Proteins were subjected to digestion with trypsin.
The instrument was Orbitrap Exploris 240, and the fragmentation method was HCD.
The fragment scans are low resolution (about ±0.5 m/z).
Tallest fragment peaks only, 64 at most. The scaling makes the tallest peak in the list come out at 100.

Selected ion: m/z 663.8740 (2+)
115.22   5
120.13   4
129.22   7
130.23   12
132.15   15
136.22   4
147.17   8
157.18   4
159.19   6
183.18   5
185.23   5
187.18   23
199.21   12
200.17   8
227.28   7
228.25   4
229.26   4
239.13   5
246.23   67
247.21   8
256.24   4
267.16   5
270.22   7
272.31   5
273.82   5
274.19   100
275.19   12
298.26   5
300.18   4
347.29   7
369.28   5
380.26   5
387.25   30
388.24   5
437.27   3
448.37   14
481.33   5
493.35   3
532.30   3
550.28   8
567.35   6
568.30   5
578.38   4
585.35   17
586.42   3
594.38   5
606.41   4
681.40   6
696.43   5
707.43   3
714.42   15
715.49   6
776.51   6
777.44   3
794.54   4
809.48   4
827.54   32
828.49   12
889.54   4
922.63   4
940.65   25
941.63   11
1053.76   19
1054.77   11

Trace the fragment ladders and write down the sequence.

The neutral mass of the precursor (m/z 663.8740, 2+) is 1325.733 Da.

y series read C-terminus first; origin at water plus a proton (19.018):
y1 147.17: +128.15 = K/Q
y3 347.29: +200.12 = perhaps A + E, or C + P, or L/I + S, or T + V (order unknown)
y4 448.37: +101.08 = T
y5 585.35: +136.98 = H
y6 714.42: +129.07 = E
y7 827.54: +113.12 = L/I
y8 940.65: +113.11 = L/I
y9 1053.76: +113.11 = L/I
Last y ion to MH+: 272.98 = perhaps S + W (order unknown)

From the N-terminus, the b series, with one proton (1.007) as its origin:
b2 274.19: +273.18 = perhaps S + W (order unknown)
b3 387.25: +113.06 = L/I

Sequence with mass gaps: <273.18>LLLEHT<200.12>(K/Q). Mass does not tell L from I, so L stands for either.

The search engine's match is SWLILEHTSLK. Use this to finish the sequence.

Gap 273.18 -> SW (273.111)
Gap 200.12 -> SL (200.116)
Total: 1325.734 Da calculated, 1325.733 Da from the precursor.

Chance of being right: 0.99
Ion assignments:
y1-H2O: 129.22
y1-NH3: 130.23
y1: 147.17
immonium W: 159.19
a2: 246.23
b2-H2O: 256.24
b2: 274.19
y3: 347.29
b3-H2O: 369.28
b3: 387.25
b3 isotope: 388.24
y4: 448.37
y5-H2O: 567.35
y5: 585.35
y5 isotope: 586.42
y6-H2O: 696.43
y6: 714.42
y6 isotope: 715.49
y7-H2O: 809.48
y7: 827.54
y7 isotope: 828.49
y8-H2O: 922.63
y8: 940.65
y8 isotope: 941.63
y9: 1053.76
y9 isotope: 1054.77